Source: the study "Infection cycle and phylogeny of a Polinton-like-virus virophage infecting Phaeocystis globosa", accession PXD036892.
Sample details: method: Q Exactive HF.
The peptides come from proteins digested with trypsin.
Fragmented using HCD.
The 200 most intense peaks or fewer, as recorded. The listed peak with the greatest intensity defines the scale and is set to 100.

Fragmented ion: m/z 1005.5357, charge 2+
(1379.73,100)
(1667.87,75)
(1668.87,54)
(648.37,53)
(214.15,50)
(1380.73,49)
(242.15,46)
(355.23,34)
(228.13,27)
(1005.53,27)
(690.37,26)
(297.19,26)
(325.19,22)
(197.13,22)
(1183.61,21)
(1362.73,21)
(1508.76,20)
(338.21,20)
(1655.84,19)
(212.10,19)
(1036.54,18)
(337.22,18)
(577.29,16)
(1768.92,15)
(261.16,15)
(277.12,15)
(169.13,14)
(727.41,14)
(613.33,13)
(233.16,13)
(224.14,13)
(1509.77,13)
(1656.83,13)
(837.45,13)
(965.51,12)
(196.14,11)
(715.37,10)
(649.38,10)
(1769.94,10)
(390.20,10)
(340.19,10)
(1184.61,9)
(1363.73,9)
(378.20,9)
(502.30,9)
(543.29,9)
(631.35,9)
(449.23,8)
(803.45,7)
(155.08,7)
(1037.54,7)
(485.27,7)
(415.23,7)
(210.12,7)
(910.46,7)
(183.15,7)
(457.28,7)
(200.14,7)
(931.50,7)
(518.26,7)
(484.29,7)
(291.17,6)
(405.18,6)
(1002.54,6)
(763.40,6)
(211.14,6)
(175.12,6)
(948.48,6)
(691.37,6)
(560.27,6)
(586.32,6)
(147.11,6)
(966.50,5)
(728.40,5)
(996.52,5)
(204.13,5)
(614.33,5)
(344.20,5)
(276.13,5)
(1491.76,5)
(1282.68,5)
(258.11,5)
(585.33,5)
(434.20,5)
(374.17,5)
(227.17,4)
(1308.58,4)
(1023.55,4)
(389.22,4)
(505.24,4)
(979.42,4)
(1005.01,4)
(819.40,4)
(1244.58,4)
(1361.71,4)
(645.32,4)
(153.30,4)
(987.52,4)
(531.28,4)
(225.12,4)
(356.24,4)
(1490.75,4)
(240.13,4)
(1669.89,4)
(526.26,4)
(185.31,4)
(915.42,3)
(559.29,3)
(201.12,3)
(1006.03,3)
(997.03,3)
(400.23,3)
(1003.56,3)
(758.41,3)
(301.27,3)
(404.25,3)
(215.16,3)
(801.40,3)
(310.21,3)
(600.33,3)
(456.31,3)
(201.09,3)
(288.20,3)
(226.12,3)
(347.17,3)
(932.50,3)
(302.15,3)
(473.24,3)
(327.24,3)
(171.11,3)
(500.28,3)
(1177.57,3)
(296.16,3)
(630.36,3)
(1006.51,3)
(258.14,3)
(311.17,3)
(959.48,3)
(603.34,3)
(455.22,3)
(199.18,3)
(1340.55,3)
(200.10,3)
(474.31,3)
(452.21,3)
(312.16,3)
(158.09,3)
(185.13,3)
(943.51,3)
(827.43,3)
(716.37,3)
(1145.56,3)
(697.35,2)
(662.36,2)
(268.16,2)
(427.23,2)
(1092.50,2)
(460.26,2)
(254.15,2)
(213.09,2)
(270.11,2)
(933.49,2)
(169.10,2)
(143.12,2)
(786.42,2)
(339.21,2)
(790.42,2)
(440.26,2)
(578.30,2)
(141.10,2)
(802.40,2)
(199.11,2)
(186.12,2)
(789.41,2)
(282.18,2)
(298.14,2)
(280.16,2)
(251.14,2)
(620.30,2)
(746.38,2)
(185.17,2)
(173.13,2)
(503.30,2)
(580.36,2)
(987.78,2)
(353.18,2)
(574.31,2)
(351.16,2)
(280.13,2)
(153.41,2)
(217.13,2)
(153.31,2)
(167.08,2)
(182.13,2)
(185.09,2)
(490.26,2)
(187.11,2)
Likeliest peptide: QILFEPVFAQFIQASSGK
How sure: 0.99
Formula: C95H144N22O26; Calculated mass: 2009.0622 Da; Precursor error: -2.7 ppm; Matched intensity: 52%; Precursor neutral mass: 2009.057 Da
Peak identities: 147.11 (y1) | 169.13 (int(PV-CO)) | 186.12 (y2-H2O) | 187.11 (y2-NH3) | 197.13 (int(PV)) | 199.18 (int(IL-CO)) | 200.10 (int(AQ)) | 204.13 (y2) | 214.15 (a2) | 215.16 (a2 M+1) | 224.14 (b2-H2O) | 225.12 (b2-NH3) | 227.17 (int(IL)) | 233.16 (int(LF-CO)) | 242.15 (b2) | 261.16 (int(LF)) | 276.13 (int(QF)) | 277.12 (int(FE)) | 291.17 (y3) | 327.24 (a3) | 337.22 (b3-H2O) | 338.21 (b3-NH3) | 339.21 (b3-NH3 M+1) | 344.20 (int(PVF)) | 347.17 (int(FAQ)) | 355.23 (b3) | 356.24 (b3 M+1) | 374.17 (int(FEP)) | 378.20 (y4) | 389.22 (int(QFI)) | 390.20 (int(LFE)) | 415.23 (int(PVFA)) | 449.23 (y5) | 460.26 (int(AQFI)) | 473.24 (int(FEPV)) | 474.31 (a4) | 484.29 (b4-H2O) | 485.27 (b4-NH3) | 502.30 (b4) | 543.29 (int(PVFAQ)) | 559.29 (y6-H2O) | 560.27 (y6-NH3) | 577.29 (y6) | 578.30 (y6 M+1) | 613.33 (b5-H2O) | 631.35 (b5) | 728.40 (b6) | 746.38 (y14-NH3 2+) | 837.45 (y8) | 948.48 (y9-NH3) | 965.51 (y9) | 1005.53 (precursor 2+) | 1006.03 (precursor 2+ M+1) | 1036.54 (y10) | 1037.54 (y10 M+1) | 1183.61 (y11) | 1184.61 (y11 M+1) | 1282.68 (y12) | 1361.71 (y13-H2O) | 1379.73 (y13) | 1380.73 (y13 M+1) | 1490.75 (y14-H2O) | 1491.76 (y14-NH3) | 1508.76 (y14) | 1509.77 (y14 M+1) | 1655.84 (y15) | 1656.83 (y15 M+1) | 1768.92 (y16) | 1769.94 (y16 M+1)